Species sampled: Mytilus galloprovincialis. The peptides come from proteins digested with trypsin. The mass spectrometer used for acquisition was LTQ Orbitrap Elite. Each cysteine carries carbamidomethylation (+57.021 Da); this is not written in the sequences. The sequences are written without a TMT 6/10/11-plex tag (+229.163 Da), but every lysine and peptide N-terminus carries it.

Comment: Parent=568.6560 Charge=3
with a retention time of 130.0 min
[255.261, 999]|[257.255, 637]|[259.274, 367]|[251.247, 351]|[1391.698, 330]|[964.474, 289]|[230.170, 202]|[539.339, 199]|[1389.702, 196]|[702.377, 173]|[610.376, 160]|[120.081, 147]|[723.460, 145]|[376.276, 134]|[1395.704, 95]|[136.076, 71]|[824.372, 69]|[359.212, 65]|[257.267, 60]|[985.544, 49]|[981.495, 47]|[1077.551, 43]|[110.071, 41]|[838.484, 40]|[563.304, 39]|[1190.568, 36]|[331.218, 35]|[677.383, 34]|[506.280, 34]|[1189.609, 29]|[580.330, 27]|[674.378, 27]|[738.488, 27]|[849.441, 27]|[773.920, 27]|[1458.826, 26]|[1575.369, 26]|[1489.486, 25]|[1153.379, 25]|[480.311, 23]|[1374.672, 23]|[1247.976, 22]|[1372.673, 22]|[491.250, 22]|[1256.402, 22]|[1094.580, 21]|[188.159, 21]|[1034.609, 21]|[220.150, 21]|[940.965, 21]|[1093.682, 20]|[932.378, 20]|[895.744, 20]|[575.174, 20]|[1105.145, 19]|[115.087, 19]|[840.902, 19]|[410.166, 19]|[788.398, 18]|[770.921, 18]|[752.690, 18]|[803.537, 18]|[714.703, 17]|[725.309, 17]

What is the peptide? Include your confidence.
EFGRFDLAYK (confidence 0.99)

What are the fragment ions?
964.474 is b6-NH3, 230.170 is intact tag, 539.339 is y2, 702.377 is b4-NH3, 610.376 is y3, 120.081 is imm(F), 723.460 is y4, 376.276 is y1, 136.076 is imm(Y), 359.212 is b1, 985.544 is y6, 981.495 is b6, 1077.551 is b7-NH3, 838.484 is y5, 563.304 is b3, 331.218 is a1, 506.280 is b2, 849.441 is b5-NH3, 491.250 is b6(2+), 1094.580 is b7